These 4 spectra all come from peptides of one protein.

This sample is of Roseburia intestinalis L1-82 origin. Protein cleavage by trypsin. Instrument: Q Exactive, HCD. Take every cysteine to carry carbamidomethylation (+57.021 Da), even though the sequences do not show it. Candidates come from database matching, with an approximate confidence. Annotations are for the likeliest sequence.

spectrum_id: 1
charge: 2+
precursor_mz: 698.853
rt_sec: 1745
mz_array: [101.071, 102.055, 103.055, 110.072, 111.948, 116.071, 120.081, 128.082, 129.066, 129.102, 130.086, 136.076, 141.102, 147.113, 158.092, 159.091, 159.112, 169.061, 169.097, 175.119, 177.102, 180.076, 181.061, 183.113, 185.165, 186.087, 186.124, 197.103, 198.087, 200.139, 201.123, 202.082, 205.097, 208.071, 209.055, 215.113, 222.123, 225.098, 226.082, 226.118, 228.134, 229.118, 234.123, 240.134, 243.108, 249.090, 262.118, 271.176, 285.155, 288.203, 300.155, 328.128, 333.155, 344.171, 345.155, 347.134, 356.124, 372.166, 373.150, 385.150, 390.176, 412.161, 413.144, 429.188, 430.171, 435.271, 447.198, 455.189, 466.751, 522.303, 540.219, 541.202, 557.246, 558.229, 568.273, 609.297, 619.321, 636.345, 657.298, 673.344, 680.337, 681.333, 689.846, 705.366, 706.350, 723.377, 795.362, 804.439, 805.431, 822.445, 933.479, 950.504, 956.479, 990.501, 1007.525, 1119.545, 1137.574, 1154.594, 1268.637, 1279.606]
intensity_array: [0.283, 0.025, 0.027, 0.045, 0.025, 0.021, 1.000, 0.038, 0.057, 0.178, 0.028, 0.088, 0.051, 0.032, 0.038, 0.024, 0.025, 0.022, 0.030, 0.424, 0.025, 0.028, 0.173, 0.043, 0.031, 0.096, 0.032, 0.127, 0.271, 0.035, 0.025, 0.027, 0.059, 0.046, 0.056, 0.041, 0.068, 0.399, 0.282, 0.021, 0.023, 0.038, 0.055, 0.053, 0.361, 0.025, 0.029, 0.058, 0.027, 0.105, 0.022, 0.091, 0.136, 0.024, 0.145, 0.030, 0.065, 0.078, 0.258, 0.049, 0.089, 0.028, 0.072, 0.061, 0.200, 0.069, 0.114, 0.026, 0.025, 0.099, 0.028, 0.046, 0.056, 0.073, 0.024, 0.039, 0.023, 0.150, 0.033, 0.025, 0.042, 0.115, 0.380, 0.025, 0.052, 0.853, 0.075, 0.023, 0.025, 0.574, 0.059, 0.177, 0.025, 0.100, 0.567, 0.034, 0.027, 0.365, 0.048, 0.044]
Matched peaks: y1 +R = 175.12, y2 +I = 288.20, y3 +F = 435.27, y4 +S = 522.30, y5 +N = 636.35, y6 +S = 723.38, y7 +V = 822.45, y8 +Q = 950.50, y9 +G = 1007.53, y10 +F = 1154.59, y11 +N = 1268.64, b2 +QN = 243.11, b3 +F = 390.18, b4 +G = 447.20, y1-NH3 = 158.09, y2-NH3 = 271.18, y5-NH3 = 619.32, y6-H2O = 705.37, y6-NH3 = 706.35, y7-H2O = 804.44, y8-NH3 = 933.48, y8-H2O++ = 466.75, y9-NH3 = 990.50, y10-NH3 = 1137.57, b2-H2O = 225.10, b2-NH3 = 226.08, b3-H2O = 372.17, b3-NH3 = 373.15, b4-H2O = 429.19, b4-NH3 = 430.17, b5-H2O = 557.25, b5-NH3 = 558.23, b6-NH3 = 657.30, a1 = 101.07, a2 = 215.11, p-H2O++ = 689.85, FG-CO internal = 177.10, GQ internal = 186.09, QV-CO internal = 200.14, SN internal = 202.08, FG internal = 205.10, QV internal = 228.13, NF-CO internal = 234.12, NF internal = 262.12, GQV internal = 285.16, FGQ internal = 333.16, immonium F = 120.08
Interpretation: QNFGQVSNSFIR
Confidence: 99%

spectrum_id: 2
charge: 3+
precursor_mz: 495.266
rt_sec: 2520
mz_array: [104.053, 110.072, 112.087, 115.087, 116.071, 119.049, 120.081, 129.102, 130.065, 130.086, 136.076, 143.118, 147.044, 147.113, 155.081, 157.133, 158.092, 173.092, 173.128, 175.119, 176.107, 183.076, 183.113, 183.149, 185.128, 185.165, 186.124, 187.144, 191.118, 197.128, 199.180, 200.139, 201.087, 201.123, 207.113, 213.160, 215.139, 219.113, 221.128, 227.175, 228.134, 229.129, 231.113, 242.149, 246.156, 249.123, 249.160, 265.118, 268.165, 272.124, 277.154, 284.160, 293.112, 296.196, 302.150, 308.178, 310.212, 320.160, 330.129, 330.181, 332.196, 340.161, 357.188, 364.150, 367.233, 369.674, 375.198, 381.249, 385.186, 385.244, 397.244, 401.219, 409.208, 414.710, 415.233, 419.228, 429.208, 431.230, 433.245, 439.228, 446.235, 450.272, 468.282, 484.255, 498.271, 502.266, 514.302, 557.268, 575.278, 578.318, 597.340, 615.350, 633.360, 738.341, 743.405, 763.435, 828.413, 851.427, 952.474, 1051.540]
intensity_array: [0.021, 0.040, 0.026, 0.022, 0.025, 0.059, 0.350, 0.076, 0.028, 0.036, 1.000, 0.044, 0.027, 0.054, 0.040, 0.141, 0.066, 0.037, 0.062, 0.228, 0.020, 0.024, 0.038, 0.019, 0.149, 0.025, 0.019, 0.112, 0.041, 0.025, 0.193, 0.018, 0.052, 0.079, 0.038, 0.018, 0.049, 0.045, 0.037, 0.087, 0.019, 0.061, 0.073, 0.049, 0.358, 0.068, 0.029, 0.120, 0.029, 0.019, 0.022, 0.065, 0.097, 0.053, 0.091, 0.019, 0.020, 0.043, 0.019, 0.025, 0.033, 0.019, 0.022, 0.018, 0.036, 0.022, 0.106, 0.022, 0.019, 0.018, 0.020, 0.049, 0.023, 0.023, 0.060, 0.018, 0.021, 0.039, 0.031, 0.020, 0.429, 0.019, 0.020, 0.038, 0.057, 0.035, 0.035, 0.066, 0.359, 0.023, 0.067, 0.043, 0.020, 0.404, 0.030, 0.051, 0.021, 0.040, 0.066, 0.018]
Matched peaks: y1 +R = 175.12, y2 +A = 246.16, y3 +E = 375.20, y4 +A = 446.24, y5 +E = 575.28, y6 +Y = 738.34, y6++ = 369.67, y7 +I = 851.43, y8 +T = 952.47, y9 +V = 1051.54, b2 +IA = 185.13, b3 +F = 332.20, b4 +T = 433.25, b6 +VT = 633.36, y1-NH3 = 158.09, y2-NH3 = 229.13, y3-H2O = 357.19, y4-NH3 = 429.21, y5-H2O = 557.27, b4-H2O = 415.23, b5-H2O = 514.30, b6-H2O = 615.35, a2 = 157.13, EA-CO internal = 173.09, TV-CO internal = 173.13, EA-H2O internal = 183.08, TV-H2O internal = 183.11, TI-CO internal = 187.14, AF-CO internal = 191.12, TI-H2O internal = 197.13, EA internal = 201.09, TV internal = 201.12, TI internal = 215.14, AF internal = 219.11, FT-CO internal = 221.13, FT-H2O internal = 231.11, FT internal = 249.12, IY-CO internal = 249.16, YE-CO internal = 265.12, AEA internal = 272.12, IY internal = 277.15, YE internal = 293.11, AFT-H2O internal = 302.15, AFT internal = 320.16, EAE internal = 330.13, YEA internal = 364.15, AFTV internal = 419.23, immonium R-NH3 = 112.09, immonium F = 120.08, immonium Y = 136.08
Interpretation: IAFTVTIYEAEAR
Confidence: 99%

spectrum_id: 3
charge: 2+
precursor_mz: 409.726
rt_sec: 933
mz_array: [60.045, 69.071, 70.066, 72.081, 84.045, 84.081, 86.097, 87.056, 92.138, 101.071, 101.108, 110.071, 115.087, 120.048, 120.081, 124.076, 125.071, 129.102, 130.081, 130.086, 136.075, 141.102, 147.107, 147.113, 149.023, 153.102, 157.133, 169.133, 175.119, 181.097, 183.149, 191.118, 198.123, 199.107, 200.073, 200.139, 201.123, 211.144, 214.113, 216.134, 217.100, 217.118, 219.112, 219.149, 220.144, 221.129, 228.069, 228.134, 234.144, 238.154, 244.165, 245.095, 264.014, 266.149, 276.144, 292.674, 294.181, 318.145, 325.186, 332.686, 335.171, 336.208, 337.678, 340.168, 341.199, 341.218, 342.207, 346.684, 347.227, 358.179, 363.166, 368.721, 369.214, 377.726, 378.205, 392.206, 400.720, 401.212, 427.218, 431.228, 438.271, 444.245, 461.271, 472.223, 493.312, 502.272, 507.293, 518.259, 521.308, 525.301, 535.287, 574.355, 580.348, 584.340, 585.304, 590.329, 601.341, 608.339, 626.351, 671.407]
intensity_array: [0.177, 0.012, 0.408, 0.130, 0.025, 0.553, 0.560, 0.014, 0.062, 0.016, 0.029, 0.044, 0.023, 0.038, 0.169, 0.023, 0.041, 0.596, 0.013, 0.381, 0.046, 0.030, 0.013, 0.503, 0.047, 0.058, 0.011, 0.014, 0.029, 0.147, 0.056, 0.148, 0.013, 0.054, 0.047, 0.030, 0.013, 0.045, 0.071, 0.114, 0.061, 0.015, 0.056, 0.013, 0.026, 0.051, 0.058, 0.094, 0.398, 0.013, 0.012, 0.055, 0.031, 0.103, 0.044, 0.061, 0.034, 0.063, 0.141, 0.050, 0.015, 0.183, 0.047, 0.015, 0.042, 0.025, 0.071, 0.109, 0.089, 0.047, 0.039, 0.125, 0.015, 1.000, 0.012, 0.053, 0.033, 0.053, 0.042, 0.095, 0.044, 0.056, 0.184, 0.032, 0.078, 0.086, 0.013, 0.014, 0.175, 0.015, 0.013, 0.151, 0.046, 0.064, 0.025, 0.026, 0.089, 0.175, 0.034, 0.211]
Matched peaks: y1 +K = 147.11, y2 +S = 234.14, y3 +L = 347.23, y4 +N = 461.27, y5 +I = 574.36, y6 +P = 671.41, y6++ = 336.21, b2 +M[+15.9949]P = 245.10, b3 +I = 358.18, b4 +N = 472.22, b5 +L = 585.30, y1-H2O = 129.10, y1-NH3 = 130.09, y2-H2O = 216.13, y2-NH3 = 217.12, y4-NH3 = 444.25, b2-CH4SO = 181.10, b3-CH4SO = 294.18, b3-H2O = 340.17, b5-CH4SO = 521.31, b6-CH4SO = 608.34, a1 = 120.05, a2 = 217.10, p-CH4SO++ = 377.73, p-H2O++ = 400.72, p-NH3++ = 401.21, PIN internal = 325.19, INL internal = 341.22, PINL internal = 438.27, PINLS internal = 525.30, immonium S = 60.05, immonium P = 70.07, immonium K-NH3 = 84.08, immonium L/I = 86.10, immonium N = 87.06, immonium K = 101.11
Interpretation: M[+15.9949]PINLSK
Confidence: 99%

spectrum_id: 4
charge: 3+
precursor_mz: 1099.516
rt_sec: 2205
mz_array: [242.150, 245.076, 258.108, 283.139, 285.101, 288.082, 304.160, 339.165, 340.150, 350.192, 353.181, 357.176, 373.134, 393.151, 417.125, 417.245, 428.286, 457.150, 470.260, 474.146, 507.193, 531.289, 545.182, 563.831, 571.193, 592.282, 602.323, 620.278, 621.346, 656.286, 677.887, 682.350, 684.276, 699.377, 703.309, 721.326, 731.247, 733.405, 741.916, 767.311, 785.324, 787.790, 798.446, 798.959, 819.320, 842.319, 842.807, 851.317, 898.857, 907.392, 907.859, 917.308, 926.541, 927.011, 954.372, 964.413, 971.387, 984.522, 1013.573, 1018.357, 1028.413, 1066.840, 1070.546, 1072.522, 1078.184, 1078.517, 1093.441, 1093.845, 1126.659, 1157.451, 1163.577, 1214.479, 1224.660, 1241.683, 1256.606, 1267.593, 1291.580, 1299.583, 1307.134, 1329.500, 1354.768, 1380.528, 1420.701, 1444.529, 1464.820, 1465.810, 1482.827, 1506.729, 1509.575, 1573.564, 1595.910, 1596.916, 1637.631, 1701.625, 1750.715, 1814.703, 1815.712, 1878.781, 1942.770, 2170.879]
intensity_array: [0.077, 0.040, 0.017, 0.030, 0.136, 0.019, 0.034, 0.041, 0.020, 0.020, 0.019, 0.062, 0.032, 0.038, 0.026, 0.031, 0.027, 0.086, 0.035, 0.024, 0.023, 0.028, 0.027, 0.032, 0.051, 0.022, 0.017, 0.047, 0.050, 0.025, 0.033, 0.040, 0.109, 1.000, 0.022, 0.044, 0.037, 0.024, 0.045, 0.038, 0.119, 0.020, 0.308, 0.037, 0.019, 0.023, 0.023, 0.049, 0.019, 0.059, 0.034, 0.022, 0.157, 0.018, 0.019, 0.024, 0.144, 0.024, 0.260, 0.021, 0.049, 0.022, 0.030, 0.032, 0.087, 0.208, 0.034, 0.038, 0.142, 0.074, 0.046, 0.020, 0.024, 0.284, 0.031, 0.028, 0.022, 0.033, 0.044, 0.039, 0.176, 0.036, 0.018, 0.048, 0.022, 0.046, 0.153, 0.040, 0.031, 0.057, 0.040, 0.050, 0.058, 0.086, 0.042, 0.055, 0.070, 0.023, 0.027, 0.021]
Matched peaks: y2 +ER = 304.16, y3 +I = 417.25, y4 +N = 531.29, y5 +A = 602.32, y6 +P = 699.38, y6++ = 350.19, y7 +V = 798.45, y8 +K = 926.54, y9 +S = 1013.57, y10 +L = 1126.66, y10++ = 563.83, y11 +D = 1241.68, y11++ = 621.35, y12 +I = 1354.77, y12++ = 677.89, y13 +Q = 1482.83, y13++ = 741.92, y14 +I = 1595.91, y16++ +EQ = 927.01, y17++ +D = 984.52, y19++ +GD = 1070.55, y21++ +GE = 1163.58, y23++ +GE = 1256.61, y24++ +T = 1307.13, y26++ +NL = 1420.70, y28++ +GD = 1506.73, b2 +HM[+15.9949] = 285.10, b4 +GD = 457.15, b5 +N = 571.19, b6 +L = 684.28, b7 +T = 785.32, b9 +GE = 971.39, b10 +G = 1028.41, b11 +E = 1157.45, b12 +G = 1214.48, b13 +D = 1329.50, b14 +D = 1444.53, b15 +E = 1573.56, b16 +Q = 1701.63, b16++ = 851.32, b17 +I = 1814.70, b17++ = 907.86, b18 +Q = 1942.77, b20 +ID = 2170.88, b24++ = 1299.58, y6-NH3 = 682.35, y11-NH3 = 1224.66, y13-H2O = 1464.82, y13-NH3 = 1465.81, y13-NH3++ = 733.41, b4-CH4SO = 393.15, b5-CH4SO = 507.19, b6-CH4SO = 620.28, b7-CH4SO = 721.33, b7-H2O = 767.31, b9-CH4SO = 907.39, b10-CH4SO = 964.41, b14-CH4SO = 1380.53, b15-CH4SO = 1509.58, b16-CH4SO = 1637.63, b16-H2O++ = 842.32, b16-NH3++ = 842.81, b17-CH4SO = 1750.72, b17-H2O++ = 898.86, b18-CH4SO = 1878.78, a6 = 656.29, p-CH4SO+++ = 1078.18, p-NH3+++ = 1093.85, QI internal = 242.15, DE internal = 245.08, EQ internal = 258.11, PAN internal = 283.14, GDD internal = 288.08, QID internal = 357.18, DEQ internal = 373.13, EGDD internal = 417.13, LSKV internal = 428.29, IQID internal = 470.26, p-CH4SO+++ M+1 = 1078.52, y14 M+1 = 1596.92, b17 M+1 = 1815.71
Interpretation: HM[+15.9949]GDNLTGEGEGDDEQIQIDLSKVPANIER
Confidence: 99%

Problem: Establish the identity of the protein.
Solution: Bacterial stress protein (yceD_2, C7G892).

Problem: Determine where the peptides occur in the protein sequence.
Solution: MPINLSK (1-7), HMGDNLTGEGEGDDEQIQIDLSKVPANIER (76-105), IAFTVTIYEAEAR (106-118), QNFGQVSNSFIR (120-131).

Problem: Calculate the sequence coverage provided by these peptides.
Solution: Coverage = 62/193 residues = 32%.